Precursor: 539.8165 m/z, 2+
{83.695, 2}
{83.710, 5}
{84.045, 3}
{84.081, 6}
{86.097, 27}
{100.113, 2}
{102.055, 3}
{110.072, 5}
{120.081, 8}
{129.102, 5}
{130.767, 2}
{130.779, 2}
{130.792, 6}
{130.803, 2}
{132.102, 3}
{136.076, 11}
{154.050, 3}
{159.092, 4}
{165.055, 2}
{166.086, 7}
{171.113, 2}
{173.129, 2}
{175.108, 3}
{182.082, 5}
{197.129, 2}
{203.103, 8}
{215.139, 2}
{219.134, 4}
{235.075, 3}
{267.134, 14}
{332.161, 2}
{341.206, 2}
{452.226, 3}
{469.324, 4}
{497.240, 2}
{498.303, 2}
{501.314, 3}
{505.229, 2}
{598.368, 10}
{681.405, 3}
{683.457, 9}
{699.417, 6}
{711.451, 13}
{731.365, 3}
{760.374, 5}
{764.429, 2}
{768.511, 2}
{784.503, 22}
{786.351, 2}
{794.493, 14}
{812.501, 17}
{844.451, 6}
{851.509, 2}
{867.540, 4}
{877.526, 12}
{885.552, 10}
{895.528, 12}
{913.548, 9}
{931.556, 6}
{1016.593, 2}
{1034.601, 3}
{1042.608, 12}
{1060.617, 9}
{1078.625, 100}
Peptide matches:
1. RALKEITTF 99%
Theoretical neutral mass: 1077.6182 Da
Precursor mass error: +0.2 ppm
Matched intensity: 59%
Bonds covered: 5 of 8
From protein: RNA-binding protein 28 (RBM28, Q9NW13)
Location: 60-68
Protein's organism: Homo sapiens
Precursor neutral mass: 1077.618 Da
Fragment matches: precursor at 1078.625; immonium L/I at 86.097; a7 at 784.503; b7 at 812.501; y2 at 267.134; b7-H2O at 794.493; b6 at 711.451; b5 at 598.368; a8 at 885.552; a6 at 683.457; b8 at 913.548; immonium F at 120.081; y1 at 166.086; immonium K-NH3 at 84.081; b4 at 469.324; immonium E-H2O at 84.045; immonium E at 102.055

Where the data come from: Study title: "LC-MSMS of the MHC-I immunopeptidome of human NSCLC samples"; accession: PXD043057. Sample origin: Homo sapiens. The sample: material: lung tumor tissue; clinical group: non-small cell lung carcinoma; extract: MHC class I immunoprecipitation (W6/32), eluted peptides. These peptides were analyzed without prior protease digestion. MS/MS acquired on orbitrap.